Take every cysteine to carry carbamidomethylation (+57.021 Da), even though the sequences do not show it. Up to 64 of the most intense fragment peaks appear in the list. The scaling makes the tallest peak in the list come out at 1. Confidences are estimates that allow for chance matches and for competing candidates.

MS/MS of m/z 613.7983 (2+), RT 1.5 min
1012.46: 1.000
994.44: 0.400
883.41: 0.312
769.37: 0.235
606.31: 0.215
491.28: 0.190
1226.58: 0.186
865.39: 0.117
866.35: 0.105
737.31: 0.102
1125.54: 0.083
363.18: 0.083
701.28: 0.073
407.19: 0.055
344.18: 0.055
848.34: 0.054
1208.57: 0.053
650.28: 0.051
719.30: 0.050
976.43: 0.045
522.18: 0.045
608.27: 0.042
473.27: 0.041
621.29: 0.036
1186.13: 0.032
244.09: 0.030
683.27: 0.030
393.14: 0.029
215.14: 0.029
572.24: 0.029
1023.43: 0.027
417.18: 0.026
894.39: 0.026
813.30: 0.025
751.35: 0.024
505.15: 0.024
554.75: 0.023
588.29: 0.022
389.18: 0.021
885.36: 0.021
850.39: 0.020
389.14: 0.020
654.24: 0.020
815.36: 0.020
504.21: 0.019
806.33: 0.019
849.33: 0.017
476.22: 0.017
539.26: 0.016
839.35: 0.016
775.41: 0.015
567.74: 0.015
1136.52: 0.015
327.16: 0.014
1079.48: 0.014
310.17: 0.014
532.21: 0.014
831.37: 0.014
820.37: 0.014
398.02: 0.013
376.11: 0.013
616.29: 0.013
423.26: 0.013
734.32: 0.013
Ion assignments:
ion	m/z
y3	363.18
y4	491.28
y5	606.31
y6	769.37
y7	883.41
y8	1012.46
y9	1125.54
b2	215.14
b3	344.18
b5	621.29
b8(2+)	476.22
y4-H2O	473.27
y5-H2O	588.29
y6-H2O	751.35
y7-H2O	865.39
y8-H2O	994.44
y9-NH3(2+)	554.75
parent	1226.58
NYD internal	393.14
YDK internal	407.19
ENYD internal	522.18
Putative IDs:
* TIENYDKSEK, 0.99
Formula: C52H83N13O21
Calculated monoisotopic mass: 1225.5826 Da
Mass error: -0.5 ppm
Intensity explained: 72%
Backbone bonds with an ion: 8 of 9
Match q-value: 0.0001
Precursor neutral mass: 1225.582 Da
Stretches of unproven order: E9-K10

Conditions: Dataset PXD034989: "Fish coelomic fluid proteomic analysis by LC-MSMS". The protease used was trypsin. The mass spectrometer used for acquisition was timsTOF Pro.